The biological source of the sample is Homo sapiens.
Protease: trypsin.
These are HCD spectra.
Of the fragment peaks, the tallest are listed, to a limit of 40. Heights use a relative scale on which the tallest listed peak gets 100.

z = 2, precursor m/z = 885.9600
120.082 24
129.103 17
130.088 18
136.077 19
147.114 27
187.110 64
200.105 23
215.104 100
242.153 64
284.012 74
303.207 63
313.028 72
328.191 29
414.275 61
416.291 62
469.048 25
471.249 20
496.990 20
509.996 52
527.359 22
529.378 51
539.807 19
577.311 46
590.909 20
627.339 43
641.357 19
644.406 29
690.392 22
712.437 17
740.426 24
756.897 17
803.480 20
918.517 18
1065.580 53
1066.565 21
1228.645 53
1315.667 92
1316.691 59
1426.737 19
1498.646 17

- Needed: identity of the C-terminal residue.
  It is lysine (K).

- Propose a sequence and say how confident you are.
  #1 DVLQSYFDLLGELMK - 0.99

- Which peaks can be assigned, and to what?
  y1 = 147.114; y5 = 577.311; y6 = 690.392; y7 = 803.480; y8 = 918.517; y9 = 1065.580; y10 = 1228.645; y11 = 1315.667; b2 = 215.104; b3 = 328.191; y1-18 = 129.103; y1-17 = 130.088; y12-17 = 1426.737; a2 = 187.110; F immonium = 120.082; Y immonium = 136.077

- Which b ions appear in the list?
  b2 and b3.